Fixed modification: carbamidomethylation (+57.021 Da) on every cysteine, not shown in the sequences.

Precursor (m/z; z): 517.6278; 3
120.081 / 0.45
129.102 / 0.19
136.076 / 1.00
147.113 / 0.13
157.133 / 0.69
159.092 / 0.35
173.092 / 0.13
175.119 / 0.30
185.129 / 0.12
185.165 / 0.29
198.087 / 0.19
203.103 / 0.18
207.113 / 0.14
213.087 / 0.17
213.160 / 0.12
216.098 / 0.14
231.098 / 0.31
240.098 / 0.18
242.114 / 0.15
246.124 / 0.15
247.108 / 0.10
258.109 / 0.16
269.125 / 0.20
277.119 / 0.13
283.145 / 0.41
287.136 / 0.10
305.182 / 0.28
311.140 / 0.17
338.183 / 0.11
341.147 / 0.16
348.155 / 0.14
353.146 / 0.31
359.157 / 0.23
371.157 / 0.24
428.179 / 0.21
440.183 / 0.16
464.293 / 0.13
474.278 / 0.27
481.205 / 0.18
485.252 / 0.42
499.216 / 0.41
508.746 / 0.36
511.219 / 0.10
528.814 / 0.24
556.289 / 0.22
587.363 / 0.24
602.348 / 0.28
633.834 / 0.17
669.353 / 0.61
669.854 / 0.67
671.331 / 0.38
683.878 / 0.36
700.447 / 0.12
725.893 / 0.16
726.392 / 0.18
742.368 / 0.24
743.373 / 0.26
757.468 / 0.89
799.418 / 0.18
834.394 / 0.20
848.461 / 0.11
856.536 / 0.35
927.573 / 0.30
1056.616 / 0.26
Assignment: AIYFEAVGLLGNKR
P(correct): 99%
Modifications: none; Calculated monoisotopic mass: 1549.8617 Da; Mass error: -0.1 ppm; Matched intensity: 38%; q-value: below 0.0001; From protein: Uncharacterized protein (KIW84_015818, A0A9D5H117); Location: 313-326; Species: Pisum sativum; Measured neutral mass: 1549.862 Da
Matched peaks:
120.081 / 0.45 <immonium F>
129.102 / 0.19 <?>
136.076 / 1.00 <immonium Y>
147.113 / 0.13 <?>
157.133 / 0.69 <a(2)>
159.092 / 0.35 <?>
173.092 / 0.13 <?>
175.119 / 0.30 <y(1)>
185.129 / 0.12 <b(2)>
185.165 / 0.29 <?>
198.087 / 0.19 <?>
203.103 / 0.18 <?>
207.113 / 0.14 <?>
213.087 / 0.17 <?>
213.160 / 0.12 <?>
216.098 / 0.14 <?>
231.098 / 0.31 <?>
240.098 / 0.18 <?>
242.114 / 0.15 <?>
246.124 / 0.15 <?>
247.108 / 0.10 <?>
258.109 / 0.16 <?>
269.125 / 0.20 <?>
277.119 / 0.13 <?>
283.145 / 0.41 <?>
287.136 / 0.10 <?>
305.182 / 0.28 <?>
311.140 / 0.17 <?>
338.183 / 0.11 <?>
341.147 / 0.16 <?>
348.155 / 0.14 <int FEA>
353.146 / 0.31 <?>
359.157 / 0.23 <?>
371.157 / 0.24 <?>
428.179 / 0.21 <?>
440.183 / 0.16 <int YFE>
464.293 / 0.13 <y(9)(2+)>
474.278 / 0.27 <y(4)>
481.205 / 0.18 <?>
485.252 / 0.42 <?>
499.216 / 0.41 <?>
508.746 / 0.36 <?>
511.219 / 0.10 <int YFEA>
528.814 / 0.24 <y(10)(2+)>
556.289 / 0.22 <?>
587.363 / 0.24 <y(5)>
602.348 / 0.28 <y(11)(2+)>
633.834 / 0.17 <?>
669.353 / 0.61 <?>
669.854 / 0.67 <?>
671.331 / 0.38 <?>
683.878 / 0.36 <y(12)(2+)>
700.447 / 0.12 <y(6)>
725.893 / 0.16 <?>
726.392 / 0.18 <?>
742.368 / 0.24 <?>
743.373 / 0.26 <?>
757.468 / 0.89 <y(7)>
799.418 / 0.18 <?>
834.394 / 0.20 <?>
848.461 / 0.11 <?>
856.536 / 0.35 <y(8)>
927.573 / 0.30 <y(9)>
1056.616 / 0.26 <y(10)>

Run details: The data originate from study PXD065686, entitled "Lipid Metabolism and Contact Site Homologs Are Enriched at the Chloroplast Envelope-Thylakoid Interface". This one is from Lathyrus oleraceus. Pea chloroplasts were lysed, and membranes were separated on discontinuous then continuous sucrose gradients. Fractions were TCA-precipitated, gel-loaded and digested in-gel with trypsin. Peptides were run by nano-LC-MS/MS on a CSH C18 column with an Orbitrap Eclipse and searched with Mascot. Experimental condition: material: chloroplast membrane fraction; extract: sucrose gradient membrane fraction, in-gel tryptic digest. Proteins were proteolysed with trypsin. These spectra were measured on Orbitrap Eclipse.